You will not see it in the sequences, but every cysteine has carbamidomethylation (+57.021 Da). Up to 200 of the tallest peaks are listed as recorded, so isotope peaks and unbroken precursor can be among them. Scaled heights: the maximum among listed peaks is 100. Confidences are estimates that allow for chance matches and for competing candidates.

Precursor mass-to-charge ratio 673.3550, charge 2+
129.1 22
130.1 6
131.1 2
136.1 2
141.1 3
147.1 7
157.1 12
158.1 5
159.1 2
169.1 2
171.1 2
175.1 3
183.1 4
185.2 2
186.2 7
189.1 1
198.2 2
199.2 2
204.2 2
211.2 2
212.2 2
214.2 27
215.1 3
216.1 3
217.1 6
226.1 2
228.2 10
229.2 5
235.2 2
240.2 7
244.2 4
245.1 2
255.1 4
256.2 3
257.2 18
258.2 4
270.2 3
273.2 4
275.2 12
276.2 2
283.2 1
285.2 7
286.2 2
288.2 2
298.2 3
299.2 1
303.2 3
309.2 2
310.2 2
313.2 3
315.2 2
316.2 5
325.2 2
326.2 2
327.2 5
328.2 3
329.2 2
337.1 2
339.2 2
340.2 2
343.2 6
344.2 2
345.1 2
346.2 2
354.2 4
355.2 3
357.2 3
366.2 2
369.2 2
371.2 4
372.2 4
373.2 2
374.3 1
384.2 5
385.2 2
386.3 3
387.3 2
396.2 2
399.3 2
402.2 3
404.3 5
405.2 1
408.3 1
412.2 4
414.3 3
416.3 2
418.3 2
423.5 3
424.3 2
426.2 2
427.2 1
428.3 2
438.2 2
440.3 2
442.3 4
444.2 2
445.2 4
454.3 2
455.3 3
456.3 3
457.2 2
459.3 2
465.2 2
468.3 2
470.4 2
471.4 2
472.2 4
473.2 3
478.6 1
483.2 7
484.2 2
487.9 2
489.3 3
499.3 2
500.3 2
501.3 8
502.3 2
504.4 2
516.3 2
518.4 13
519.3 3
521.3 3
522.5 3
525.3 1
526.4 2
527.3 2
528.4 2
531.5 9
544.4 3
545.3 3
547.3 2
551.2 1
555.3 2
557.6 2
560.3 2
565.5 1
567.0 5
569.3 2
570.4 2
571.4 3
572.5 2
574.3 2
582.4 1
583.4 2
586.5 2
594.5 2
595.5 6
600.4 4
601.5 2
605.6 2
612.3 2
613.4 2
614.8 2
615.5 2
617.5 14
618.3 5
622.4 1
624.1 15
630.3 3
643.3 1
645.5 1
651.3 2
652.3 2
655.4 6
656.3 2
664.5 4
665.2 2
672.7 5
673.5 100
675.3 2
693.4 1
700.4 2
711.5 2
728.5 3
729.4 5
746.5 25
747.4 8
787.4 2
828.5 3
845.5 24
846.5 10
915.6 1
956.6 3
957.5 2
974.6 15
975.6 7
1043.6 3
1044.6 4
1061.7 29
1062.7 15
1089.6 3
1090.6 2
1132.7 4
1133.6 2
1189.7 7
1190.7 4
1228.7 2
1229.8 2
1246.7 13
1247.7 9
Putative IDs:
  VGGASEVEVNEKK	very high, 99%
Modified residues: none
Error: +5.2 ppm
Matched intensity: 46%
Backbone bonds with an ion: 12 of 12
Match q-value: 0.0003
Source protein: Chaperonin HSP60, mitochondrial (HSP60, Q37683)
Protein positions: 391-403
Precursor neutral mass: 1344.695 Da
Labelled peaks: 129.1 -> a2, 147.1 -> y1, 157.1 -> b2, 186.2 -> a3, 214.2 -> b3, 257.2 -> a4 or y2-H2O, 275.2 -> y2, 285.2 -> b4, 354.2 -> b5-H2O, 372.2 -> b5, 386.3 -> y3-H2O, 404.3 -> y3, 405.2 -> y3+i, 423.5 -> y7^2, 501.3 -> b6, 502.3 -> b6+i, 518.4 -> y4, 519.3 -> y4+i, 531.5 -> y9^2, 567.0 -> y10^2, 582.4 -> b7-H2O, 595.5 -> y11^2, 600.4 -> b7, 617.5 -> y5, 618.3 -> y5+i, 624.1 -> y12^2, 664.5 -> precursor-H2O^2, 711.5 -> b8-H2O, 728.5 -> y6-H2O, 729.4 -> b8, 746.5 -> y6, 747.4 -> y6+i, 828.5 -> b9, 845.5 -> y7, 846.5 -> y7+i, 956.6 -> y8-H2O, 974.6 -> y8, 975.6 -> y8+i, 1061.7 -> y9, 1062.7 -> y9+i, 1132.7 -> y10, 1133.6 -> y10+i, 1189.7 -> y11, 1190.7 -> y11+i, 1228.7 -> y12-H2O, 1246.7 -> y12, 1247.7 -> y12+i

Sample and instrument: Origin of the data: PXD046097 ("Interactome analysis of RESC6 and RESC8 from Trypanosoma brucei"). Biological source: Trypanosoma brucei. Experimental condition: strain: procyclic form 29-13; material: mitochondrial extract; extract: streptavidin pulldown of biotinylated proteins; genotype: RESC6-TurboID, RESC14 RNAi. The digest was prepared with trypsin. These are HCD spectra acquired on Orbitrap Fusion Lumos. Fragment masses are of low resolution, good to about 0.5 m/z.